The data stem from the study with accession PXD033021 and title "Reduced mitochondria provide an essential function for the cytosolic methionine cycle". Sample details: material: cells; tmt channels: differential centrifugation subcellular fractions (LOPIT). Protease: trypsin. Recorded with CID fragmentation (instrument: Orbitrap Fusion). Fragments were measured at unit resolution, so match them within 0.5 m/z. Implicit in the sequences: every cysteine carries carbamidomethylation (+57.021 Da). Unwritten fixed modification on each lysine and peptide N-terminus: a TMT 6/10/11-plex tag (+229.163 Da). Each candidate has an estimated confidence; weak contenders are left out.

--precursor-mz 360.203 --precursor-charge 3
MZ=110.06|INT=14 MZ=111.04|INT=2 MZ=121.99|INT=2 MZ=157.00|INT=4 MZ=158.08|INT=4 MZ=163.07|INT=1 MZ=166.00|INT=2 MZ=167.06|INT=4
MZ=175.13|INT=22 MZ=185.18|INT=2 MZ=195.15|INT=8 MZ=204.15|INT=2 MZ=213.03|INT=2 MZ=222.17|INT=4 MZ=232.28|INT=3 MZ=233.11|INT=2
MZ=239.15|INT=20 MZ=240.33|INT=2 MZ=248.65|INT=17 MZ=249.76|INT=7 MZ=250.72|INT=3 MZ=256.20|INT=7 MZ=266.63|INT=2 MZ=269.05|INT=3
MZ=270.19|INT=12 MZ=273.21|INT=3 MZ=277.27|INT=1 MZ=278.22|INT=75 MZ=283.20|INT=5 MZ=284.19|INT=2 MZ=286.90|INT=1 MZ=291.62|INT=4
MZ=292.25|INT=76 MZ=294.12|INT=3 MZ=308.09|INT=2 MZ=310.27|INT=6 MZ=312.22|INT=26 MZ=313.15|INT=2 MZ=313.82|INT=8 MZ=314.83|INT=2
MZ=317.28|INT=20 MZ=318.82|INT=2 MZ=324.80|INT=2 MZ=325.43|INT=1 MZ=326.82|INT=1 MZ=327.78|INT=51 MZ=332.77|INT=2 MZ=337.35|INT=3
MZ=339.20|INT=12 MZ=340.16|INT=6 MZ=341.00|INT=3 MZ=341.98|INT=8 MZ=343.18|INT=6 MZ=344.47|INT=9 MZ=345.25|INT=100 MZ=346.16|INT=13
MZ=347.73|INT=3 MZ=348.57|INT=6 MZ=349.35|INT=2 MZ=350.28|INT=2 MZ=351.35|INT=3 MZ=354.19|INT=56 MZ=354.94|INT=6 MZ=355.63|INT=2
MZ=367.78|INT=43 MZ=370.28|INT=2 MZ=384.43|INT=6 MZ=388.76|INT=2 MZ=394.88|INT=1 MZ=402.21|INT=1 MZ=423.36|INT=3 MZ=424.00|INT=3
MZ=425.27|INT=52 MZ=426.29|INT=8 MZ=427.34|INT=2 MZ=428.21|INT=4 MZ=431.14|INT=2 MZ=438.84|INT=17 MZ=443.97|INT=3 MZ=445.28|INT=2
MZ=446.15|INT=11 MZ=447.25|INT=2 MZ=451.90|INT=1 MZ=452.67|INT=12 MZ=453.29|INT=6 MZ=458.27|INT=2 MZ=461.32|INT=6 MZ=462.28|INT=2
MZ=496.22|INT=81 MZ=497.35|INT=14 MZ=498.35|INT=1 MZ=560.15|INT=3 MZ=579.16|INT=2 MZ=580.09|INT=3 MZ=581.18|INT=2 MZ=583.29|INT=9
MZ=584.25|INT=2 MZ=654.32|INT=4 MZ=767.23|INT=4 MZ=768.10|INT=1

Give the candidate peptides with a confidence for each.
- DTHALHR - 0.99

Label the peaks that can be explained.
175.13 [y1] | 312.22 [y2] | 425.27 [y3] | 496.22 [y4] | 248.65 [y4^2] | 367.78 [y6^2] | 345.25 [b1] | 446.15 [b2] | 583.29 [b3] | 292.25 [b3^2] | 654.32 [b4] | 327.78 [b4^2] | 452.67 [b6^2] | 158.08 [y1-NH3] | 294.12 [y2-H2O] | 428.21 [b2-H2O] | 317.28 [y5^2 or a1] | 354.19 [precursor-H2O^3] | 110.06 [immonium H] | 426.29 [y3+i] | 447.25 [b2+i] | 497.35 [y4+i] | 584.25 [b3+i]

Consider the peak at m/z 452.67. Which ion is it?
That peak, m/z 452.67, is b6^2: the first 6 residues (DTHALH), charge 2+.

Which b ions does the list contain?
b1, b2, b3, b4 and b6.